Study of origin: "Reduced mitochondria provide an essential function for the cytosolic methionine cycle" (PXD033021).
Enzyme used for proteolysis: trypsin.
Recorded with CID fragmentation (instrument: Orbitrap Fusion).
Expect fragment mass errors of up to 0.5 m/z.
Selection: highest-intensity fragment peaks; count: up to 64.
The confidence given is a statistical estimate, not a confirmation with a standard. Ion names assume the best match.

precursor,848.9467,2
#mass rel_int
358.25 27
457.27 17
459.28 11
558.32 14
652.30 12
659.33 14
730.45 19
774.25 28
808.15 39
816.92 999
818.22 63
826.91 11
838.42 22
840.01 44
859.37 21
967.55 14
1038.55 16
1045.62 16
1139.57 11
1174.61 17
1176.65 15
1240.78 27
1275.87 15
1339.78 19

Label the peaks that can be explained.
- y5, 838.42
- y9, 1240.78
- b5, 730.45
- b6 +E, 859.37
- b8 +GE, 1045.62
- b9 +E, 1174.61
- p-H2O^2, 840.01

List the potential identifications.
[+229.1629]-QVTTAEGEEM[+15.9949]K[+229.1629] (confidence 0.99)

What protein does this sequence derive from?
Rho-related protein racB (PAPYR_7074, A0ABQ8UFD9), residues 126 to 136.